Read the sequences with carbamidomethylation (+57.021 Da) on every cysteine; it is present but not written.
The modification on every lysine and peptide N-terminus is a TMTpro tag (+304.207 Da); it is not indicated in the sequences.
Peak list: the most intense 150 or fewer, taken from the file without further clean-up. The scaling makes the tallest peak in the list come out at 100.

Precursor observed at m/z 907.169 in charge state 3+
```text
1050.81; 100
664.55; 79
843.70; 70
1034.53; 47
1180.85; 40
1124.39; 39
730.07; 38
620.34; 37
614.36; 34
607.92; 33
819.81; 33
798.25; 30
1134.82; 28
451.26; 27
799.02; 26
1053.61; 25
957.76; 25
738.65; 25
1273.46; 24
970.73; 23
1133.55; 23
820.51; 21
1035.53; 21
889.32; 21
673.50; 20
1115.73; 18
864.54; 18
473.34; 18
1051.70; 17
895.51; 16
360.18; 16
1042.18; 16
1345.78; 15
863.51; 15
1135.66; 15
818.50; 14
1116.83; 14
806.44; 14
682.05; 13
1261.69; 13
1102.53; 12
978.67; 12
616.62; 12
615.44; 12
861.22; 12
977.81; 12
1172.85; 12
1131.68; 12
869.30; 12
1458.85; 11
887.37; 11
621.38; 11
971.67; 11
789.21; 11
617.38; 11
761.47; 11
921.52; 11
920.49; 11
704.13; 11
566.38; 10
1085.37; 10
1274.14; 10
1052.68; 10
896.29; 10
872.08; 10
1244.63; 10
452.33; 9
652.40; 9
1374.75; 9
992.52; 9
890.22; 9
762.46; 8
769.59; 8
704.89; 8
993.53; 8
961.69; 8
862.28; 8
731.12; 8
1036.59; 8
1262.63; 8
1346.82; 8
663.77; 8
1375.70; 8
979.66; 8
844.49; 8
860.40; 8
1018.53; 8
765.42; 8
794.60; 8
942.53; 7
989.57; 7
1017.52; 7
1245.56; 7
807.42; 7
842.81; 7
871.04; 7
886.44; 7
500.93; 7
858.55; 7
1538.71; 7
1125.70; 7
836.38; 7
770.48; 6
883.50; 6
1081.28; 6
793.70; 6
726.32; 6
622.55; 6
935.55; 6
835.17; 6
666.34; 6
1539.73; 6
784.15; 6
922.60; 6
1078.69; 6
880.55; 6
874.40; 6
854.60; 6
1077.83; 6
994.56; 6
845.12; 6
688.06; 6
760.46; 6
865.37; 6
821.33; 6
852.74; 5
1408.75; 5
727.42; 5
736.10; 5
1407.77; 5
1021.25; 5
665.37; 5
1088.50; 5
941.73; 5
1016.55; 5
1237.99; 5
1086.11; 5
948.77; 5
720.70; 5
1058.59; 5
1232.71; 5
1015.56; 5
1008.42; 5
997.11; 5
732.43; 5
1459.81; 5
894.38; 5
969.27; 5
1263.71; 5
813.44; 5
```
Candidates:
1. QLAQDTGLTILQVNNWFINAR (confident, 99%)
PTMs: only the fixed ones
Elemental formula: C116[13C]7H196N32[15N]2O35
Calculated mass: 2718.4778 Da
Share of listed intensity explained: 39%
Bond coverage: 15 of 20
Precursor neutral mass: 2718.485 Da
Ions assigned:
y3 360.18
y4 473.34
y5 620.34
y6 806.44
y7 920.49
y8 1034.53
y9 1133.55
y10 1261.69
y11 1374.75
y11(2+) 688.06
b5 860.40
b6 961.69
b7 1018.53
b8 1131.68
b9 1232.71
b10 1345.78
b10(2+) 673.50
b11 1458.85
b11(2+) 730.07
b13(2+) 843.70
b15(2+) 957.76
b16(2+) 1050.81
b17(2+) 1124.39
b18(2+) 1180.85
b20(2+) 1273.46
y8-H2O 1016.55
b10-H2O(2+) 664.55
y5 13C 621.38
y6 13C 807.42
y8 13C 1035.53
y10 13C 1262.63
b10 13C 1346.82
y11 13C 1375.70
b11 13C 1459.81

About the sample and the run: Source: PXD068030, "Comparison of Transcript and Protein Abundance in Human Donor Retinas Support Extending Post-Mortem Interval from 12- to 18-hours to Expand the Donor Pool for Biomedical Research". Organism: Homo sapiens. Sample conditions: material: retina (macular punch inferior to fovea); mixed in multiplex: post-mortem interval 12 h and 18 h, 7 donors; fraction: high pH fraction 35% acetonitrile. Digestion of the proteins employed trypsin. Note that the data were acquired on Orbitrap Eclipse with CID fragmentation. Low-resolution MS/MS; allow 0.5 m/z on fragment masses.